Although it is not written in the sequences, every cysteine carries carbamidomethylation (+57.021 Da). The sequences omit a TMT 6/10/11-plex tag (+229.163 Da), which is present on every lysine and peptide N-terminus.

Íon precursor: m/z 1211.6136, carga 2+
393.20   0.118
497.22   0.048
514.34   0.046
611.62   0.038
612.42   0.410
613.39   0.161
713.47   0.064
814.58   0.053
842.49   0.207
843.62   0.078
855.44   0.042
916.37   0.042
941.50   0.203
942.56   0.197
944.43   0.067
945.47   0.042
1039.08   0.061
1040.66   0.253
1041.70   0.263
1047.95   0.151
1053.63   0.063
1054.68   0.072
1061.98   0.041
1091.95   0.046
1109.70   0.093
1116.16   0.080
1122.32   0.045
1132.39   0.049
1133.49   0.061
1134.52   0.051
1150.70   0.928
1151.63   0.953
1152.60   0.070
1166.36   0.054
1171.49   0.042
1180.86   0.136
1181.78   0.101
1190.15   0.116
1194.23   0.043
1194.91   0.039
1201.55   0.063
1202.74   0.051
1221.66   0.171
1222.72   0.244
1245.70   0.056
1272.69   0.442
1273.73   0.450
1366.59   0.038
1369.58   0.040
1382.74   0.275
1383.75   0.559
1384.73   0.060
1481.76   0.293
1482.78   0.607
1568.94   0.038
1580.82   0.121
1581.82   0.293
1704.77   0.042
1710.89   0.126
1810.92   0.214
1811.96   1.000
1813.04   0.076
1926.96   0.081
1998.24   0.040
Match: unknown
Observed mass: 2421.213 Da

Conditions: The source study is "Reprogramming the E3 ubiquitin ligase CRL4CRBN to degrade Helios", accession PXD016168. Species: Homo sapiens. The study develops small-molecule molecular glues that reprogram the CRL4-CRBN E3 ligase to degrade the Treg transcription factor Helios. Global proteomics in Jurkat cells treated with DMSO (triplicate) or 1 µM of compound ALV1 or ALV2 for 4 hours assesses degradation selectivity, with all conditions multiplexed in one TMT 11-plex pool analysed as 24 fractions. The sample: run type: fraction series; strain: Jurkat; material: cells; health: T-cell acute lymphoblastic leukemia cell line; time: 4 hours; tmt channels: vehicle (DMSO) x3, ALV1 1 µM, ALV2 1 µM; fraction: 8. Peptides were generated by digestion with trypsin. Fragmentation: CID; instrument: Orbitrap Fusion Lumos. Fragments were measured at unit resolution, so match them within 0.5 m/z.